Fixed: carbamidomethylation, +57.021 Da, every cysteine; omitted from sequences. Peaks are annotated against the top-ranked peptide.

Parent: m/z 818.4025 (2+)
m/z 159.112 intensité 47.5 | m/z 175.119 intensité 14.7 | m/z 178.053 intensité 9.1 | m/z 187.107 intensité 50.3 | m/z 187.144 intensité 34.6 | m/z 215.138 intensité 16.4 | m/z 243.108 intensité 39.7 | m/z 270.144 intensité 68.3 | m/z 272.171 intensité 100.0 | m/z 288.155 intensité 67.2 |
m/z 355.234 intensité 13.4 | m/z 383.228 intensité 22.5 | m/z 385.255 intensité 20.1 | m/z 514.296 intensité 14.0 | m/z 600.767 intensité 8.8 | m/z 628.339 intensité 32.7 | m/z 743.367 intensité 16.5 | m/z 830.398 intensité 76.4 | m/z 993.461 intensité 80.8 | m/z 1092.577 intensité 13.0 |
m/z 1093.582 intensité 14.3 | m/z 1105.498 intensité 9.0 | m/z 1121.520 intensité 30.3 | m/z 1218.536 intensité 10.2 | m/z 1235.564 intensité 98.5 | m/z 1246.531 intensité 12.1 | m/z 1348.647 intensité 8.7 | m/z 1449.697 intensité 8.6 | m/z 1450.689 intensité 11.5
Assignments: y1 +R (175.119), y2 +P (272.171), y3 +I (385.255), y4 +E (514.296), y5 +N (628.339), y6 +D (743.367), y7 +S (830.398), y8 +Y (993.461), y9 +Q (1121.520), y10 +N (1235.564), y11 +I (1348.647), y12 +T (1449.697), b2 +SV (187.107), b3 +T (288.155), y10-NH3 (1218.536), b3-H2O (270.144), b4-H2O (383.228), a2 (159.112), int TI-CO (187.144), int TI (215.138), int NQ (243.108), y12 13C (1450.689)
Top hit: SVTINQYSDNEIPR
ID confidence: 0.99
Theoretical neutral mass: 1634.7900 Da | Precursor error: +0.3 ppm | Cleavages seen: 12 of 13 | Neutral mass: 1634.790 Da | Specificity: one end was not made by the enzyme

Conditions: Cleaved with trypsin. Spectra were acquired on Orbitrap Astral.